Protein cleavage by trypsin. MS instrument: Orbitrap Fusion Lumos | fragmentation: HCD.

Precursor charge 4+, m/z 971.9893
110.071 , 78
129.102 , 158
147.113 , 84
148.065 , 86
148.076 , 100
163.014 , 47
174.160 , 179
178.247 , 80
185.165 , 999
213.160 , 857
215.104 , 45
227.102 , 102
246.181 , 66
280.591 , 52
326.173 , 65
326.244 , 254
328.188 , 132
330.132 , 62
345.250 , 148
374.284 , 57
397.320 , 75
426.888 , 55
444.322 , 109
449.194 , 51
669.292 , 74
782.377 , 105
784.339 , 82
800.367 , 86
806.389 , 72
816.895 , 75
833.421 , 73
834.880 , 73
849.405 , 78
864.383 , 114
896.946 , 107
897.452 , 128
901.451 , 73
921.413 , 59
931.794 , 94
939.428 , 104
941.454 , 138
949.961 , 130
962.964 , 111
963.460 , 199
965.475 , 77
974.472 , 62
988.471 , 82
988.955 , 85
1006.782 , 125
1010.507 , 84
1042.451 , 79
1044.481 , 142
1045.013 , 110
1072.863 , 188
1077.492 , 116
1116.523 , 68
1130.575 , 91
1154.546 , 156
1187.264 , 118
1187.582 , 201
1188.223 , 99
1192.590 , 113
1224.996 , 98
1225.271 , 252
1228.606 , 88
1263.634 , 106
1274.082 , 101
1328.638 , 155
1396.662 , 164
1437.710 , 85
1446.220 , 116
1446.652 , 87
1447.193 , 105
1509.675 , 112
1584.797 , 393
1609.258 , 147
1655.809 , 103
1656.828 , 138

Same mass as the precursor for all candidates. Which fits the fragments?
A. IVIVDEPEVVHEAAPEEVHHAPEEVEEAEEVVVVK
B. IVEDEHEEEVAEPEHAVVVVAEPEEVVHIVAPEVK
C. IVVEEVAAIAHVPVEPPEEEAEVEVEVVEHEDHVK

Option A, IVIVDEPEVVHEAAPEEVHHAPEEVEEAEEVVVVK. The counts of b and y ions that match are 18 for A, 4 for B and 5 for C.

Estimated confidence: 0.99
Peak annotations: Imm-H = 110.071; y1-H2O = 129.102; y1 = 147.113; a2 = 185.165; b2 = 213.160; int(VD) = 215.104; int(EP) = 227.102; y2 = 246.181; int(PEV) = 326.173; b3 = 326.244; int(IVD) = 328.188; int(EEA) = 330.132; y3 = 345.250; y4 = 444.322; y16++ = 896.946; y16++ iso1 = 897.452; y17++ = 965.475; y29+++ = 1072.863; y10 = 1130.575; y32+++ = 1187.264; y21++ = 1192.590; y23++ = 1263.634; b24++ = 1328.638; y25++ = 1396.662; y26-NH3++ = 1437.710; y26++ = 1446.220; y14 = 1584.797; y15 = 1655.809